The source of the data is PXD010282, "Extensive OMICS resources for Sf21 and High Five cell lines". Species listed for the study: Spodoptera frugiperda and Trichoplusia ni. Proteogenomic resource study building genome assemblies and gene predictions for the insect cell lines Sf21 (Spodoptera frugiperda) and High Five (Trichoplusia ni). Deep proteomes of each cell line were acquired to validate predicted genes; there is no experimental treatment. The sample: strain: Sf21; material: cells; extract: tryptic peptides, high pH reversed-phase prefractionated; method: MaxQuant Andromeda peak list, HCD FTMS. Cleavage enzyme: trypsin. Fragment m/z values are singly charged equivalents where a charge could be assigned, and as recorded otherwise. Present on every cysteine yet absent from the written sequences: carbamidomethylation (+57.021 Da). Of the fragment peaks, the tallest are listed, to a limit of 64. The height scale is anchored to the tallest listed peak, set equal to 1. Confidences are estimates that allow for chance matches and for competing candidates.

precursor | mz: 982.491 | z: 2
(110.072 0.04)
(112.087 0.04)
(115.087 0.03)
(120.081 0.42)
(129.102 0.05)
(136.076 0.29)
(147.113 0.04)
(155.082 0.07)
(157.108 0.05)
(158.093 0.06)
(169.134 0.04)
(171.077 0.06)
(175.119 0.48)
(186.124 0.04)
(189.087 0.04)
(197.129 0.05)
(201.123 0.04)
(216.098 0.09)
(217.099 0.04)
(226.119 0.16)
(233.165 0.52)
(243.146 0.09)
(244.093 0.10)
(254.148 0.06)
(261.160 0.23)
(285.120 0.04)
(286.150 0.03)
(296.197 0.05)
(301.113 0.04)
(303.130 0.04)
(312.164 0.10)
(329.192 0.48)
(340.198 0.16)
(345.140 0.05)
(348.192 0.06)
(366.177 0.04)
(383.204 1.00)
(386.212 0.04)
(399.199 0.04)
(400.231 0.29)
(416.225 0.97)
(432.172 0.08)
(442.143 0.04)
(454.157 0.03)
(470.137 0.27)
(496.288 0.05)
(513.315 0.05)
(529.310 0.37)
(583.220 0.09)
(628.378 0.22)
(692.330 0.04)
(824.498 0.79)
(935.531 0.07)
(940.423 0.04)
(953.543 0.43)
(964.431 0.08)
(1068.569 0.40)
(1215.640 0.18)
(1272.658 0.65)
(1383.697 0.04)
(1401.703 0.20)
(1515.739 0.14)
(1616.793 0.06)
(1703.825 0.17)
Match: FISTNEGFDEPVVISPGR
Reliability: 99%
Other candidates: none
Modifications: none | Chemical formula: C88H134N22O29 | Calculated mass: 1962.9687 Da | Matched intensity: 73% | Backbone bonds with an ion: 14 of 17 | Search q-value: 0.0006 | Species: Spodoptera frugiperda
Labelled peaks: 416.225 [y4], 824.498 [y8], 1272.658 [y12], 233.165 [a2], 175.119 [y1], 329.192 [y3], 953.543 [y9], 120.081 [Imm-F], 1068.569 [y10], 529.310 [y5], 261.160 [b2], 628.378 [y6], 1401.703 [y13], 1215.640 [y11], 1703.825 [y16], 1515.739 [y14], 244.093 [internal-NE], 312.164 [y3-NH3], 243.146 [b2-H2O], 216.098 [internal-TN], 432.172 [internal-STNE], 155.082 [internal-PG], 935.531 [y9-H2O], 348.192 [b3], 171.077 [internal-ST-H2O], 158.093 [y1-NH3], 1616.793 [y15], 296.197 [internal-PVV], 157.108 [y1-H2O], 345.140 [internal-TNE], 197.129 [internal-PV], 112.087 [Imm-R-NH3], 189.087 [internal-ST], 399.199 [y4-NH3], 285.120 [internal-STN-H2O], 201.123 [internal-IS], 301.113 [internal-NEG], 169.134 [internal-PV-CO], 692.330 [b6], 303.130 [internal-STN], 1383.697 [y13-H2O]